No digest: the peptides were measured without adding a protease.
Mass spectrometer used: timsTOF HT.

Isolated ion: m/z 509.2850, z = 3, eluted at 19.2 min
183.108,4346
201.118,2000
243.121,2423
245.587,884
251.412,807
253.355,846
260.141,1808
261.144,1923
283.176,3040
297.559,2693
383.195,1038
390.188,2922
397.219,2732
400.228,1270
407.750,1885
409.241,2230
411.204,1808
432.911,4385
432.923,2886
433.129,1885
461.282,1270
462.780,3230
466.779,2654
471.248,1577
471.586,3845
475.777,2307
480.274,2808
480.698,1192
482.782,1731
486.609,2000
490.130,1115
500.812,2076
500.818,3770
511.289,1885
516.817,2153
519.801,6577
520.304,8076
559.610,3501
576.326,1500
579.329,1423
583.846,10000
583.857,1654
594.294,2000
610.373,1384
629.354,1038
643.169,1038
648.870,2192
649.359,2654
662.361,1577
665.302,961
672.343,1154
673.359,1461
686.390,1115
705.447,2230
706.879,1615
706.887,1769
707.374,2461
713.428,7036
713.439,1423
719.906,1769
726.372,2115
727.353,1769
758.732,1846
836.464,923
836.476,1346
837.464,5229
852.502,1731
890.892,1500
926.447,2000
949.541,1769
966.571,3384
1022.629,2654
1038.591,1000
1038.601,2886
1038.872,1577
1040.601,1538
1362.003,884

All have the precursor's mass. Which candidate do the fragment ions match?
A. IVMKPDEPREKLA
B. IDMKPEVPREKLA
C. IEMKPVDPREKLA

Answer: B

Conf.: secure
Annotated peaks:
y12^3: 471.586
y9-17^2: 511.289
y9^2: 519.801
y9^2 13C: 520.304
y10^2: 583.846
b11^2: 662.361
y12^2: 706.879
y12^2 13C: 707.374
y6: 713.428
y9: 1038.591